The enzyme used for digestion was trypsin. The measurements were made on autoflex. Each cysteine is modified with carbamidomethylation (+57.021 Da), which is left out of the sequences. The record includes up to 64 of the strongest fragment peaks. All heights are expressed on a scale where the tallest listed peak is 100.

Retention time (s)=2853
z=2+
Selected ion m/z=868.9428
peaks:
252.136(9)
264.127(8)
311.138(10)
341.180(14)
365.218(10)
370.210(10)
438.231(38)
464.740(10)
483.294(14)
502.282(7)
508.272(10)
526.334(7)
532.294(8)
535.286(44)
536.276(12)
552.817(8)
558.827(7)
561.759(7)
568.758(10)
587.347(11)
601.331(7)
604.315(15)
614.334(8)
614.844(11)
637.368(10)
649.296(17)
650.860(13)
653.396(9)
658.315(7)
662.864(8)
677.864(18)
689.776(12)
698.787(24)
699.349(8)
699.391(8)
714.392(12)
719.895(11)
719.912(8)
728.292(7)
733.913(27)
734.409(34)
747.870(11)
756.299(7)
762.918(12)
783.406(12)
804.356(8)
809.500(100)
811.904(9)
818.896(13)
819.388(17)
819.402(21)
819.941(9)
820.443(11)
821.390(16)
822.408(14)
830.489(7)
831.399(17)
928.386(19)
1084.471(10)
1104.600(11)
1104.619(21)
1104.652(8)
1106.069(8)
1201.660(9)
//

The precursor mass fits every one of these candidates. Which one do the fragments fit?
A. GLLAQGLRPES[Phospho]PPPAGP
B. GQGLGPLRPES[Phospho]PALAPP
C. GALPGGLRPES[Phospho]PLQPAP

A
b and y ions matched to peaks: 8 for A, 0 for B and 0 for C.

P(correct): 0.99
Marked peaks: 341.180: y4; 370.210: internal LAQG; 438.231: y5; 483.294: b5; 535.286: y6; 552.817: b11-H3PO4^2; 601.331: b12-H3PO4^2; 604.315: y7-H3PO4; 653.396: b7; 733.913: b15-H3PO4^2; 734.409: b15-H3PO4^2+i; 809.500: b8; 819.941: precursor-H3PO4^2; 820.443: precursor-H3PO4^2+i; 928.386: y9; 1084.471: y10; 1104.619: b11-H3PO4; 1201.660: b12-H3PO4